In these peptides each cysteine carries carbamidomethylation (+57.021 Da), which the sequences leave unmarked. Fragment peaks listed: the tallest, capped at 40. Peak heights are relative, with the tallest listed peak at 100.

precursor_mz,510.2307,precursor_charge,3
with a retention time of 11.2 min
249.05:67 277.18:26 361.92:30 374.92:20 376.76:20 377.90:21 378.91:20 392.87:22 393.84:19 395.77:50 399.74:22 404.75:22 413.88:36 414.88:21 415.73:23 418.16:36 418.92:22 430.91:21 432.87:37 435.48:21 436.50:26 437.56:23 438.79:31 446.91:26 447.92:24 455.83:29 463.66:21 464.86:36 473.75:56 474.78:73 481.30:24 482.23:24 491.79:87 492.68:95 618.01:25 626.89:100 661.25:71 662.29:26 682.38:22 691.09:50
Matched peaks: y6 at 661.25 | y8++ at 438.79 | y9++ at 482.23 | y12++ at 626.89 | b2 at 277.18 | a2 at 249.05 | y6 iso1 at 662.29
Potential peptides:
* FEDSSSSKPSSNEK: 0.90
Modifications: none
Formula: C62H97N17O28
Theoretical neutral mass: 1527.6689 Da
Precursor mass error: +0.9 ppm
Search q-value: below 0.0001
Order not fixed by the main ion series: F1-E2, D3-S5, S7-K8, P9-K14

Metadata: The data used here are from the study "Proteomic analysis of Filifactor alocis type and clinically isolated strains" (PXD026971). The sample was prepared from Filifactor alocis. Conditions of this sample: material: cells; medium: fastidious anaerobe agar; time: 3 days; extract: tryptic digest (PreOmics iST). The proteins had been digested by trypsin. Tandem mass spectra were obtained on Orbitrap Fusion by means of HCD fragmentation. MS2 resolution: low (0.5 m/z tolerance).